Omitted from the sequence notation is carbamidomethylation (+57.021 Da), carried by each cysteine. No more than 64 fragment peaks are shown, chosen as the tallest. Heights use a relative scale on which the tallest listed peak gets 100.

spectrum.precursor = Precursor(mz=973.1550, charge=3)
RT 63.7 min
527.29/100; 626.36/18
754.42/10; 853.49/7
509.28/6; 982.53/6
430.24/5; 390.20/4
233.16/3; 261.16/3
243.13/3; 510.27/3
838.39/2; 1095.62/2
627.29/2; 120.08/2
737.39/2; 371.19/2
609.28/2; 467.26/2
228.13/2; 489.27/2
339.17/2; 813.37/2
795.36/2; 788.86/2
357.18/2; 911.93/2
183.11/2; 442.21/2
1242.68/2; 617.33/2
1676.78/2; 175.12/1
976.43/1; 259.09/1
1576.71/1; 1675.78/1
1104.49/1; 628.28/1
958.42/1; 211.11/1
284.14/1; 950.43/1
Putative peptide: GTPWGQWYQTLEEVFIEVQVPPGTR [confident, 99%]
Chemical formula: C136H197N33O39
Share of listed intensity explained: 93%
Backbone bonds with an ion: 15 of 24
Residues the ladder does not order: G1-W4, G5-Q6, T10-E13, P22-T24
Ion assignments:
527.29/100 [y5+]; 626.36/18 [y6+]
754.42/10 [y7+]; 853.49/7 [y8+]
509.28/6 [y5-H2O+]; 982.53/6 [y9+]
430.24/5 [y4+]; 390.20/4 [int FIE]
233.16/3 [int FI-CO]; 261.16/3 [int FI]
243.13/3 [int LE]; 510.27/3 [y5-NH3+]
838.39/2 [?]; 1095.62/2 [y10+]
627.29/2 [b6+]; 120.08/2 [F immonium]
737.39/2 [y7-NH3+]; 371.19/2 [?]
609.28/2 [b6-H2O+]; 467.26/2 [?]
228.13/2 [a3+]; 489.27/2 [int EVFI]
339.17/2 [int EVQ-H2O]; 813.37/2 [b7+]
795.36/2 [b7-H2O+]; 788.86/2 [?]
357.18/2 [int EVQ]; 911.93/2 [?]
183.11/2 [?]; 442.21/2 [b4+]
1242.68/2 [y11+]; 617.33/2 [?]
1676.78/2 [b14+ isotope]; 175.12/1 [y1+]
976.43/1 [b8+]; 259.09/1 [int EE]
1576.71/1 [b13+]; 1675.78/1 [b14+]
1104.49/1 [b9+]; 628.28/1 [?]
958.42/1 [b8-H2O+]; 211.11/1 [?]
284.14/1 [int PW]; 950.43/1 [?]

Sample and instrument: The sample was prepared from Homo sapiens. Fragmentation mode: HCD.